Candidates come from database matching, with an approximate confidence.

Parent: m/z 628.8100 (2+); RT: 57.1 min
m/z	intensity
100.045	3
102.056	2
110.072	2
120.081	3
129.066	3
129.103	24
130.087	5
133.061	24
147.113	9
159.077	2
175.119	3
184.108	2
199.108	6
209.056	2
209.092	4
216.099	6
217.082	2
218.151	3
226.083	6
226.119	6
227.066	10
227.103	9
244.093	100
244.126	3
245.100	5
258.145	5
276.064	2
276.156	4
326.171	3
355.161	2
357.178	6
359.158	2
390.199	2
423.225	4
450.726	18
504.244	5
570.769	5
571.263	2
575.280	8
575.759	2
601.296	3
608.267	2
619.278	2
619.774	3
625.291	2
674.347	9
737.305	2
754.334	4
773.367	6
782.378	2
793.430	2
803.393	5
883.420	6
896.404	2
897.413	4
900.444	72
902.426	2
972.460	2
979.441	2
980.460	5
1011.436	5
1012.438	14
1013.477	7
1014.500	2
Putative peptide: DQIPEVANNEK, 99%
PTMs: none | Elemental formula: C52H85N15O21 | Calculated mass: 1255.6044 Da | Error: +0.8 ppm | Intensity explained: 68% | Bonds covered: 9 of 10 | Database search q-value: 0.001 | Protein's organism: Gallus gallus | Precursor neutral mass: 1255.605 Da | Stretches of unproven order: D1-Q2
Fragment ions: 244.093 (b2), 900.444 (y8), 129.103 (y1-H2O), 450.726 (y8++), 227.066 (b2-NH3), 674.347 (y6), 147.113 (y1), 227.103 (internal PE), 575.280 (y5), 883.420 (y8-NH3), 216.099 (a2), 199.108 (internal PE-CO), 226.083 (b2-H2O), 357.178 (b3), 803.393 (y7), 130.087 (y1-NH3), 504.244 (y4), 258.145 (y2-H2O), 209.092 (internal PE-H2O), 276.156 (y2), 326.171 (internal PEV), 102.056 (imm. E), 390.199 (y3), 625.291 (internal PEVANN)

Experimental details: Conditions of this sample: organism: Gallus gallus; fraction: high-pH fraction 7. The enzyme used for digestion was trypsin. The fragmentation method was HCD, and the measurements were made on Q Exactive.